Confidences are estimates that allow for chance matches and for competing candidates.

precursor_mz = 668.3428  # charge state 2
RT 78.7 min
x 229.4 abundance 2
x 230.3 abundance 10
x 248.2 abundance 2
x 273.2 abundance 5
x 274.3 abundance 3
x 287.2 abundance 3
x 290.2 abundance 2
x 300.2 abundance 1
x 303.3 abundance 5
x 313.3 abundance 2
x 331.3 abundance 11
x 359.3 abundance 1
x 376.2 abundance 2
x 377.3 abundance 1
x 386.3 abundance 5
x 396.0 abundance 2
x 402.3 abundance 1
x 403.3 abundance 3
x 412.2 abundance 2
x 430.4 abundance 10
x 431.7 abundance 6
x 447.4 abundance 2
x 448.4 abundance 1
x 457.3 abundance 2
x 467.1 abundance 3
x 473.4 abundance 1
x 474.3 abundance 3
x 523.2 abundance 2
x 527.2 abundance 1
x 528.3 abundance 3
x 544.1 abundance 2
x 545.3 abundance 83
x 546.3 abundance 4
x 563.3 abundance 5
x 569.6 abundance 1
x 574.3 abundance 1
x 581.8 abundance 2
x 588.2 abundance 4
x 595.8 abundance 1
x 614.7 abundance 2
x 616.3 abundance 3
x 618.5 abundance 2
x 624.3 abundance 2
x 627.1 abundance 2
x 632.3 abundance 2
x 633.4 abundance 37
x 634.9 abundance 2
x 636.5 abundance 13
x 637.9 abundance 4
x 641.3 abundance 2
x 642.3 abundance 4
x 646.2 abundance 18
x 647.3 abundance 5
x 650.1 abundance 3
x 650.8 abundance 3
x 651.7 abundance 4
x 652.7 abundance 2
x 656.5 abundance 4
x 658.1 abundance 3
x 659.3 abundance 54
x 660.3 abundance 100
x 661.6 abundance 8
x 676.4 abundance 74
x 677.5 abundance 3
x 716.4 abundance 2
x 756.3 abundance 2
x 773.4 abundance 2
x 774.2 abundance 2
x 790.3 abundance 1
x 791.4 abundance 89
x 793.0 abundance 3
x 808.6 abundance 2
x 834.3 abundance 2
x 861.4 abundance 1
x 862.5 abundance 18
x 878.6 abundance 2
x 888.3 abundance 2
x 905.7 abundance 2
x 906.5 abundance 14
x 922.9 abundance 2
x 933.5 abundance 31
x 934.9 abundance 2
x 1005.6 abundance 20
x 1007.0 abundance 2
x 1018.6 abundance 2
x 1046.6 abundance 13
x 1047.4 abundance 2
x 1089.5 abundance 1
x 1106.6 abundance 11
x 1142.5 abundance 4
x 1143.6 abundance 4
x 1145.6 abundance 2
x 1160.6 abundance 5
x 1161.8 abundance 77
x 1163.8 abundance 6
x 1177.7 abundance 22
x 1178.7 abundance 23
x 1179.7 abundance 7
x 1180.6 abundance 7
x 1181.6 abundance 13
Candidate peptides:
1. [TMT6plex]-TVDDMAAIDR - confident
Elemental formula: C52[13C]4H95N14[15N]O20S
Bond coverage: 8 of 9
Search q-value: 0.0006
Protein match: Dipeptidyl-peptidase 4 (PAPYR_119, A0ABQ8UZB7)
Residues whose order the peaks leave open: M5-A6
Peak identities: a1 at 303.3, b1 at 331.3, y3-17 at 386.3, y3 at 403.3, b2 at 430.4, y4-17 at 457.3, y4 at 474.3, y5 or b3 at 545.3, b4-18 at 642.3, precursor-18^2 at 659.3, b4 at 660.3, y6 at 676.4, y6 13C at 677.5, y7 at 791.4, b6 at 862.5, y8 at 906.5, b7 at 933.5, y9 at 1005.6, b8 at 1046.6, b9 at 1161.8

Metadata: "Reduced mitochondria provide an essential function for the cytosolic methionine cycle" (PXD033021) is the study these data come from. Species: Paratrimastix pyriformis. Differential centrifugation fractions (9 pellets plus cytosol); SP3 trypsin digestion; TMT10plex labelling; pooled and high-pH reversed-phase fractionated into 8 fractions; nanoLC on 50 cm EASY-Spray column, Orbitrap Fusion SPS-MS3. Sample conditions: material: cells; tmt channels: differential centrifugation subcellular fractions (LOPIT). The protease here was trypsin. Instrument = Orbitrap Fusion; fragmentation = CID. Low-resolution MS/MS; allow 0.5 m/z on fragment masses.